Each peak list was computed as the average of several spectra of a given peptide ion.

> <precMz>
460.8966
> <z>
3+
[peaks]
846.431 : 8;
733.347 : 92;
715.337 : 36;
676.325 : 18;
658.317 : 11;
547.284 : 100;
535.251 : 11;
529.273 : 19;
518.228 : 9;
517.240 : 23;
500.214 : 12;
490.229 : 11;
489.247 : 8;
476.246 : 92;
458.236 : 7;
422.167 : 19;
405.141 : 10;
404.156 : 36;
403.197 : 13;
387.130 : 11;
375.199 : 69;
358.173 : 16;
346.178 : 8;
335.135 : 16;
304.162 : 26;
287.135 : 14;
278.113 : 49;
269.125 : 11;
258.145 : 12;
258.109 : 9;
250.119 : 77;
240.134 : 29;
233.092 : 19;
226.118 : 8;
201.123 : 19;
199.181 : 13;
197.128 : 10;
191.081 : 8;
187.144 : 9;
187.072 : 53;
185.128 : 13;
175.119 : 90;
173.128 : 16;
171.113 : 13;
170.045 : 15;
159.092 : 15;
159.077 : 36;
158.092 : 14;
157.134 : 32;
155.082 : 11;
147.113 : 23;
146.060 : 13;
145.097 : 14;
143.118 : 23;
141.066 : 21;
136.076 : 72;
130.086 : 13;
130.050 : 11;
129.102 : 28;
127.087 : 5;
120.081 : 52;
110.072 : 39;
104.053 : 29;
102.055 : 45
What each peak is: 175.119 y1, 304.162 y2, 375.199 y3, 476.246 y4, 547.284 y5, 676.325 y6, 733.347 y7, 846.431 y8, 278.113 b2, 335.135 b3, 422.167 b4, 535.251 b5, 158.092 y1-NH3, 287.135 y2-NH3, 358.173 y3-NH3, 458.236 y4-H2O, 529.273 y5-H2O, 658.317 y6-H2O, 715.337 y7-H2O, 404.156 b4-H2O, 405.141 b4-NH3, 517.240 b5-H2O, 518.228 b5-NH3, 250.119 a2, 143.118 IG-CO internal, 159.077 GE-CO internal, 171.113 IG internal, 173.128 SL-CO internal, 187.072 GE internal, 201.123 SL internal, 240.134 GSL-H2O internal, 258.109 GEA internal, 258.145 GSL internal, 102.055 Imm-E, 136.076 Imm-Y
Peptide: NYGSLIGEATAER, 99%
Chemical formula: C58H93N17O22; Intensity explained: 71%; Bond coverage: 11 of 12; Protein match: Cell shape-determining protein MreB (mreB, P0A9X4); Order taken from the database: N1-Y2

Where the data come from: The sample under study is from Escherichia coli. The peptide ions were fragmented by HCD.